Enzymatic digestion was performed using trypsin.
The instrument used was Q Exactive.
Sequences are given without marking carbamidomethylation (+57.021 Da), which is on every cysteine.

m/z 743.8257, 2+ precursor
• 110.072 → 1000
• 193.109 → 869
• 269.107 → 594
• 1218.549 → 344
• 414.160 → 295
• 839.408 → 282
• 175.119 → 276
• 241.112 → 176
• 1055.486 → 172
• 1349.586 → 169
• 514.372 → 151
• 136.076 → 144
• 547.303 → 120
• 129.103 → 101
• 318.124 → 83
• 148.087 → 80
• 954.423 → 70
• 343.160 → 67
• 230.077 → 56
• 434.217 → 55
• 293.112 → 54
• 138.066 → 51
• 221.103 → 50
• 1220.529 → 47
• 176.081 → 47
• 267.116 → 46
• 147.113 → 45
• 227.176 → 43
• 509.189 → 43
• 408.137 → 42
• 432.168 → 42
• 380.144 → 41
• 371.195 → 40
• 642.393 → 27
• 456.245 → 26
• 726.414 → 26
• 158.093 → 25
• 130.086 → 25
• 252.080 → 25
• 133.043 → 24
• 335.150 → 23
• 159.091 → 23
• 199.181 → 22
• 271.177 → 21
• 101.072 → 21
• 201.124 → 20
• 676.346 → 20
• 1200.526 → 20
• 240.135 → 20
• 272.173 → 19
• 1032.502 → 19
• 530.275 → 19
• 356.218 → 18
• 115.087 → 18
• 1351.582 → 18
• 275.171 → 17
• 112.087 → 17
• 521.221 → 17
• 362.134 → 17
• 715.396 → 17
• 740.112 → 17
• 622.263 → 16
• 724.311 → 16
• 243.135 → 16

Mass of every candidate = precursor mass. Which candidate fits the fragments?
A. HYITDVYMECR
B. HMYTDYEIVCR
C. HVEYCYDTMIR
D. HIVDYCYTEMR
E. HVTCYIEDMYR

Chosen: B (HMYTDYEIVCR).

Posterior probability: 99%
Fragment annotation:
175.119	y1+
335.150	y2+
434.217	y3+
547.303	y4+
676.346	y5+
839.408	y6+
1055.486	y8+
1218.549	y9+
1349.586	y10+
269.107	b2+
432.168	b3+
158.093	y1-NH3+
318.124	y2-NH3+
530.275	y4-NH3+
1200.526	y9-H2O+
414.160	b3-H2O+
241.112	a2+
243.135	int EI
293.112	int YE
362.134	int YTD-H2O
380.144	int YTD
408.137	int DYE
509.189	int TDYE
521.221	int DYEI
110.072	imm H
112.087	imm R-NH3
133.043	imm C(cam)
136.076	imm Y